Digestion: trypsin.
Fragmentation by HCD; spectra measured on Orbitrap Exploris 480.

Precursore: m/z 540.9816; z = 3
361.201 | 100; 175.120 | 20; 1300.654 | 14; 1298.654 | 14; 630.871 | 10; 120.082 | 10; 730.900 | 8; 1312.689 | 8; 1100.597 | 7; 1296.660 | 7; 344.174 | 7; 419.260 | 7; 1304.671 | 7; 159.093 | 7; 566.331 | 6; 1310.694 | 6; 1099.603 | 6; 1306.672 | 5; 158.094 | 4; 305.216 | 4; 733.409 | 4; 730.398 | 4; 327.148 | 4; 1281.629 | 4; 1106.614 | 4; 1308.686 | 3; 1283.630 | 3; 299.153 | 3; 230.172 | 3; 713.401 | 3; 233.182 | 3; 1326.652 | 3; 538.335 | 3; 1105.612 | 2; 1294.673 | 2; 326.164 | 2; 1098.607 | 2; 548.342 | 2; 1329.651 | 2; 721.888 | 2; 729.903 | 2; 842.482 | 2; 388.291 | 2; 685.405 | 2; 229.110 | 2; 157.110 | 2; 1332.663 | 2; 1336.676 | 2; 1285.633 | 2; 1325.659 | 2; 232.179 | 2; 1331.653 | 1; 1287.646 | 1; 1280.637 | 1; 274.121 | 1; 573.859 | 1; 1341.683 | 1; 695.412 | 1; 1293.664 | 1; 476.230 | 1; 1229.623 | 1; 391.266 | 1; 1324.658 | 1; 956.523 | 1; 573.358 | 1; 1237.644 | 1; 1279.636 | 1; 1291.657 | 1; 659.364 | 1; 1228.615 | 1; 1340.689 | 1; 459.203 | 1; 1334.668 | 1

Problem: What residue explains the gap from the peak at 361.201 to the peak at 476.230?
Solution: The two peaks differ by 115.029; this matches aspartate (D), residue mass 115.027.

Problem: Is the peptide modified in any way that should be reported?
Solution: Yes, it carries a TMTpro tag on the N-terminus and a TMTpro tag on K4.

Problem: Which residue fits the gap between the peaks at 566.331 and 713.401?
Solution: The difference is 147.070, which corresponds to phenylalanine (F), residue mass 147.068.

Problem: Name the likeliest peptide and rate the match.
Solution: (tmtpro)-NFFK(tmtpro)DWR
How sure: secure, 99%

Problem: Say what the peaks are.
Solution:
mz,ion
175.12,y1 +R
361.20,y2 +W
476.23,y3 +D
419.26,b1 +(tmtpro)-N
566.33,b2 +F
713.40,b3 +F
573.36,b4 2+ +K(tmtpro)
630.87,b5 2+ +D
157.11,y1-H2O
158.09,y1-NH3
344.17,y2-NH3
459.20,y3-NH3
391.27,a1
538.34,a2
685.41,a3
548.34,K(tmtpro)D internal
695.41,FK(tmtpro)D internal
842.48,FFK(tmtpro)D internal
120.08,F immonium
159.09,W immonium
305.22,intact tag
573.86,b4 2+ isotope

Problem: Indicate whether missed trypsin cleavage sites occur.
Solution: The count is 1, after K4.

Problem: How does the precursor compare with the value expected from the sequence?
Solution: m/z calculated: 540.9763. Resulting error: +9.9 ppm.